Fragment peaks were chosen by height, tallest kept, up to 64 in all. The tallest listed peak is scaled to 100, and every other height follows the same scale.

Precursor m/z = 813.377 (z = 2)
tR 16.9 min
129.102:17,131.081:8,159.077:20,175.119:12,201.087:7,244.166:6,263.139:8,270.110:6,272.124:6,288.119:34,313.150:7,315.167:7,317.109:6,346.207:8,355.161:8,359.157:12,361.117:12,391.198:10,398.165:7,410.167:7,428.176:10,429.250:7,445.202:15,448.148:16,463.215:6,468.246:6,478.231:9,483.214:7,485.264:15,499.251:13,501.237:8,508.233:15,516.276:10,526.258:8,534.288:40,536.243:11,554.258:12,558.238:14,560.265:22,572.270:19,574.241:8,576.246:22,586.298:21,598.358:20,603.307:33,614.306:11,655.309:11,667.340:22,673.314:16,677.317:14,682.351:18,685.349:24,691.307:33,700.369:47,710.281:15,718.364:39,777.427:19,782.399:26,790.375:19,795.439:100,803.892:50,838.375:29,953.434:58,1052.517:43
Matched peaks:
a_2 131.08
b_2 159.08
y_2 244.17
b_3-H2O 270.11
internal-AEA 272.12
b_3 288.12
internal-SQV 315.17
internal-NDS 317.11
b_4 359.16
internal-MND 361.12
internal-QVY 391.20
b_5-H2O 428.18
internal-NDSK 445.20
internal-MNDS 448.15
internal-SQVY 478.23
y_5 560.27
b_6 574.24
b_7-H2O 655.31
b_7 673.31
y_6 691.31
y_7 790.38
y_8 953.43
y_9 1052.52
Sequences that fit:
#1 SAEASQVYVMNDSKP [0.99]
Modifications: none | Chemical formula: C68H108N18O26S | Monoisotopic mass: 1624.7403 Da | Bond coverage: 9 of 14 | Protein match: Acid phosphatase (PPAR00522_LOCUS17890, A0A7S0YSF7) | Location: 486-500 | Order taken from the database: S1-A2, S5-Q6, N11-S13, K14-P15

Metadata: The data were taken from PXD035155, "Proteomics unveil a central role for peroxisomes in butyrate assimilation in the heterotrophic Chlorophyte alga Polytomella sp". Species: Polytomella sp. SAG 198.80. Recorded for this sample: strain: SAG 198.80; material: cells; medium: HBP medium with butyrate (1 gC/L); time: exponential growth phase. Peptides were generated by digestion with trypsin. MS/MS acquired on Q Exactive HF.